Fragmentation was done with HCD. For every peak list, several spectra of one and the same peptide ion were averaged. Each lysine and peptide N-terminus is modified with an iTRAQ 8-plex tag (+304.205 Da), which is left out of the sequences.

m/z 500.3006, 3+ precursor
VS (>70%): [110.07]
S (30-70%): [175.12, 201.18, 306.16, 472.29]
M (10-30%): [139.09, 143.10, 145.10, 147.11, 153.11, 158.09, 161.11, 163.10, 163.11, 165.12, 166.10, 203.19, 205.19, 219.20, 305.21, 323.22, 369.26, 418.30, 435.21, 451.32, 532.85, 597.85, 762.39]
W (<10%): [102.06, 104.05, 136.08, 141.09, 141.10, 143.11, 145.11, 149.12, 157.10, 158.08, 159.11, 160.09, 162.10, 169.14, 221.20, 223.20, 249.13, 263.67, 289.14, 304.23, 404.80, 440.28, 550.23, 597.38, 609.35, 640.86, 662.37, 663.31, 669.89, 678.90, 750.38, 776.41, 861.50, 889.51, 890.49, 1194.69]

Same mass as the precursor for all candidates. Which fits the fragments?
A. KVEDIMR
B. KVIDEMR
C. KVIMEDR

B = KVIDEMR. b and y ions matched to peaks: 6 for A, 8 for B and 5 for C.

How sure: very strong
Marked peaks: imm. E (102.06), imm. M (104.05), y1-NH3 (158.09), y1 (175.12), y2-NH3 (289.14), intact tag (305.21), y2 (306.16), b1^2+ (369.26), y3 (435.21), b4^2+ (532.85), y4 (550.23), b5^2+ (597.38), y6 (762.39)